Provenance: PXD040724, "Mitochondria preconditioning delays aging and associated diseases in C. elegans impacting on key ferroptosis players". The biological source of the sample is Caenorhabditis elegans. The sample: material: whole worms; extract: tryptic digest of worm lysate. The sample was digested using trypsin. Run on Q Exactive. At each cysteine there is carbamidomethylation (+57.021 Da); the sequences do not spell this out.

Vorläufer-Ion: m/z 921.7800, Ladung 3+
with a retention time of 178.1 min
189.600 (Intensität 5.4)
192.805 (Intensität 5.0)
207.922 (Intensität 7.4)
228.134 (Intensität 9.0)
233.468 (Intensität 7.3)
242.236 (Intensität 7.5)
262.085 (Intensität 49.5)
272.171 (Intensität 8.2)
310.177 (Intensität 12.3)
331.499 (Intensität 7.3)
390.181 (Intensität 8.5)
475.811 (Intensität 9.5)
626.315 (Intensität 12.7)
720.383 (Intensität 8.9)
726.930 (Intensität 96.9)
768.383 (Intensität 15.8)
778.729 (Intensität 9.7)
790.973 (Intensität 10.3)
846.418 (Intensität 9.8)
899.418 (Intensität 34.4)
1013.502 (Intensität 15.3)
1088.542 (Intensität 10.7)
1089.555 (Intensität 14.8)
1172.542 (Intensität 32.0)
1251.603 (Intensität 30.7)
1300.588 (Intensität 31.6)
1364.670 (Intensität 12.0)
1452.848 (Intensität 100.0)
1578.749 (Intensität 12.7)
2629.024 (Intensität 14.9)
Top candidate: SETVDSLKDIYIVQCLMETDLYK (confidence 0.90)
PTMs: only the fixed ones; Chemical formula: C121H195N27O42S2; Theoretical neutral mass: 2762.3394 Da; Matched intensity: 32%; Bond coverage: 8 of 22; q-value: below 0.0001; From protein: Mitogen-activated protein kinase mpk-1 (mpk-1, P39745); Protein positions: 163-185; Organism: Caenorhabditis elegans; Residues whose order the peaks leave open: S1-I10, C15-L16, E18-L21, Y22-K23
Annotation:
310.177: y2
768.383: y6
899.418: y7
1172.542: y9
1300.588: y10
1088.542: b10
1251.603: b11
626.315: b11++
1364.670: b12